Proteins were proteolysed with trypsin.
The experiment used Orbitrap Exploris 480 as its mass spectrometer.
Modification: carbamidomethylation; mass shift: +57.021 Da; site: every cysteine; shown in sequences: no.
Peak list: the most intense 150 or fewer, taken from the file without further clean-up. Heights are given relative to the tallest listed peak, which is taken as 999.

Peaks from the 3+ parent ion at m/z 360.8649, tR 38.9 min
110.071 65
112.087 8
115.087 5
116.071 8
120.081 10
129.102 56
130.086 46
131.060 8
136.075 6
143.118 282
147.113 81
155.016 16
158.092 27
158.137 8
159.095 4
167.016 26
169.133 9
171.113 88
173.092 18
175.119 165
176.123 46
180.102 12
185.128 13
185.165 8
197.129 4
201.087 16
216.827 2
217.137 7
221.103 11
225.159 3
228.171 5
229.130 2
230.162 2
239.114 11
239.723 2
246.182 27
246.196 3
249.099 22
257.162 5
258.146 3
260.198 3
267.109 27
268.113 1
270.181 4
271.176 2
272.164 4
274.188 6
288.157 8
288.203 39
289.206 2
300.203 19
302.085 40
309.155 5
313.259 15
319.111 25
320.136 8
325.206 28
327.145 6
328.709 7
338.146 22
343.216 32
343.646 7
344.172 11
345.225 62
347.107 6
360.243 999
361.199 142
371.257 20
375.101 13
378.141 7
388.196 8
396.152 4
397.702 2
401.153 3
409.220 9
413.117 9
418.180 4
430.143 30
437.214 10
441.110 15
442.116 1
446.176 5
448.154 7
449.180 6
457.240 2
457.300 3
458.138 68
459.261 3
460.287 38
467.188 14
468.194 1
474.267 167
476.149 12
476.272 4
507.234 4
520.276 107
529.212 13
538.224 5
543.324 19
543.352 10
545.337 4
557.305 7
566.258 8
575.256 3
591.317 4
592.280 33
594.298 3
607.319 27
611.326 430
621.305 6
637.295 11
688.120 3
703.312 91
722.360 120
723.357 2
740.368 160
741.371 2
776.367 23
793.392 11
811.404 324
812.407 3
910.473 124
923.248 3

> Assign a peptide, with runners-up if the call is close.
#1 GLVAEHEAVR: very high

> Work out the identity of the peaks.
110.071 -> immonium H, 112.087 -> immonium R-NH3, 143.118 -> a2, 158.092 -> y1-NH3, 159.095 -> y1-NH3 isotope, 171.113 -> b2, 173.092 -> AE-CO internal, 175.119 -> y1, 176.123 -> y1 isotope, 201.087 -> AE internal, 239.114 -> EH-CO internal, 249.099 -> EH-H2O internal, 257.162 -> y2-NH3, 267.109 -> EH internal, 268.113 -> EH internal isotope, 270.181 -> b3, 274.188 -> y2, 320.136 -> AEH-H2O internal, 338.146 -> AEH internal, 345.225 -> y3, 378.141 -> EHE-H2O internal, 396.152 -> EHE internal, 437.214 -> VAEH internal, 457.240 -> y4-NH3, 467.188 -> AEHE internal, 468.194 -> AEHE internal isotope, 474.267 -> y4, 594.298 -> y5-NH3, 607.319 -> b6, 611.326 -> y5, 722.360 -> y6-H2O, 723.357 -> y6-H2O isotope, 740.368 -> y6, 741.371 -> y6 isotope, 793.392 -> y7-H2O, 811.404 -> y7, 812.407 -> y7 isotope, 910.473 -> y8

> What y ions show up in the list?
y1, y2, y3, y4, y5, y6, y7 and y8.

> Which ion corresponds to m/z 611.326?
The ion observed at m/z 611.326 is y5. It represents the last 5 residues (HEAVR), charge 1+.

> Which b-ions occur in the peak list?
b2, b3 and b6.

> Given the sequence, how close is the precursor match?
Using the theoretical m/z of 360.8647, one obtains an error of +0.5 ppm.